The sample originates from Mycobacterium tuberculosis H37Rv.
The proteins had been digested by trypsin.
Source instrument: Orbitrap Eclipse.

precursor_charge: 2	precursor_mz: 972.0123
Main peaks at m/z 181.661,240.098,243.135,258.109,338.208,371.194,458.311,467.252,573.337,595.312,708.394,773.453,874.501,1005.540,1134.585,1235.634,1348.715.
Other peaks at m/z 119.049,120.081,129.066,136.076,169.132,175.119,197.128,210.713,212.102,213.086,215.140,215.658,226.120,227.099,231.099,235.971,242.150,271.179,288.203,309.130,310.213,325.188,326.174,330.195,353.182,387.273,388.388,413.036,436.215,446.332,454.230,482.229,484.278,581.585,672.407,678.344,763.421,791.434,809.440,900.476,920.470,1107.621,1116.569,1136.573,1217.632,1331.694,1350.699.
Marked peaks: y1 175.119, y2 288.203, y3 387.273, y4 458.311, y5 573.337, y6 672.407, y7 773.453, y8 874.501, y9 1005.540, y10 1134.585, y11 1235.634, y12 1348.715, b3 338.208, b4 467.252, b5 595.312, b6 708.394, b7 809.440, y2-NH3 271.179, y10-H2O 1116.569, y11-H2O 1217.632, y12-NH3 1331.694, b7-H2O 791.434, b8-H2O 920.470, a2 197.128, a3 310.213, int. TE-H2O 213.086, int. LT 215.140, int. TE 231.099, int. EQ-H2O 240.098, int. QL 242.150, int. LE 243.135, int. EQ 258.109, int. LEQ-H2O 353.182, int. LEQ 371.194, int. LLEQ 484.278
Peptide call: [Gln->pyro-Glu]-QLLEQLTEMTTVDAVIR
Assignment confidence: 0.99
Modified residues: cyclisation to pyroglutamate on the N-terminus
Formula: C84H143N21O29S
Monoisotopic mass: 1942.0081 Da
Intensity explained: 82%
Bond coverage: 14 of 16
Species: Mycobacterium tuberculosis
Measured neutral mass: 1942.010 Da